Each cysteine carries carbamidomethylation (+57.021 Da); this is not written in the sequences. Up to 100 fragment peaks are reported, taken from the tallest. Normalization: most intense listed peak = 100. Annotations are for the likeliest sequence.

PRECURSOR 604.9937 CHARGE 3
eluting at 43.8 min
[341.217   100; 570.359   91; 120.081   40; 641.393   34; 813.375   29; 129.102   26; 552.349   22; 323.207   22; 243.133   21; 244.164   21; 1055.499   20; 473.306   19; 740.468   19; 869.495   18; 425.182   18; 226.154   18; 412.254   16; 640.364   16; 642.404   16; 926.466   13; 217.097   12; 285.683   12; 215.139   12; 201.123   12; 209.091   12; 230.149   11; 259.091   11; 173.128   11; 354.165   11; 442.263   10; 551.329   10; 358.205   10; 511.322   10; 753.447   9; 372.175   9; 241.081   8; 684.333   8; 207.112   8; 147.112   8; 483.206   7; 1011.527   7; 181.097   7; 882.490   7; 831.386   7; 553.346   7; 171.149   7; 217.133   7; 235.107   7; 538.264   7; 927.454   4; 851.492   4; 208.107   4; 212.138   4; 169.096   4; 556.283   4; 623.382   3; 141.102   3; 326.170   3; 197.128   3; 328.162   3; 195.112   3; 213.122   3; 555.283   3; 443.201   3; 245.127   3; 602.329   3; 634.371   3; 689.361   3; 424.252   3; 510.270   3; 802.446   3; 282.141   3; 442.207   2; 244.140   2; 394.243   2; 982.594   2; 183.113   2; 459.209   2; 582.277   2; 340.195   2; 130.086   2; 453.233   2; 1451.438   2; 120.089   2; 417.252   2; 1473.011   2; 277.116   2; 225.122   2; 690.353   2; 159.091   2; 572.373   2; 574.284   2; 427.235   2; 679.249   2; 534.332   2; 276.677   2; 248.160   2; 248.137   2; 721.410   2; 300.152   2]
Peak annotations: y5+ 570.359 | F immonium 120.081 | y6+ 641.393 | b7-H2O+ 813.375 | y1-H2O+ 129.102 | y5-H2O+ 552.349 | internal-PPK 323.207 | internal-IE 243.133 | b9-H2O+ 1055.499 | y4+ 473.306 | y7+ 740.468 | internal-PK 226.154 | b8-H2O+ 926.466 | internal-FS-H2O 217.097 | y5++ 285.683 | internal-IE-CO 215.139 | internal-SI 201.123 | b2-NH3+ 209.091 | y2-H2O+ 230.149 | internal-EE 259.091 | internal-SI-CO 173.128 | internal-IEE-H2O 354.165 | internal-IEE 372.175 | internal-EE-H2O 241.081 | b6-H2O+ 684.333 | internal-FS-CO 207.112 | y1+ 147.112 | b7+ 831.386 | internal-PF-CO 217.133 | internal-FS 235.107 | y8-H2O+ 851.492 | b2-H2O+ 208.107 | internal-AP 169.096 | y6-H2O+ 623.382 | internal-AP-CO 141.102 | internal-PP 195.112 | internal-PF 245.127 | internal-PPKT 424.252 | internal-EVA-H2O 282.141 | b4-H2O+ 442.207 | internal-APPK 394.243 | y9+ 982.594 | internal-SI-H2O 183.113 | internal-SIEE 459.209 | y1-NH3+ 130.086 | internal-IE-H2O 225.122 | internal-PFSIE 574.284 | y5-H2O++ 276.677 | y2+ 248.160 | internal-EVA 300.152
Sequence: QPFSIEEIEVAPPKTK (prob. 0.99)
Formula: C83H133N19O26 | Theoretical neutral mass: 1811.9669 Da | Cleavages seen: 7 of 15 | Protein: All-trans-retinol dehydrogenase [NAD(+)] ADH7 (ADH7, P40394) | Species: Homo sapiens | Stretches of unproven order: Q1-E7, I8-E9, P13-K14

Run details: The sample was prepared from Homo sapiens. Protease for the digest: trypsin. MS/MS fragmentation: HCD.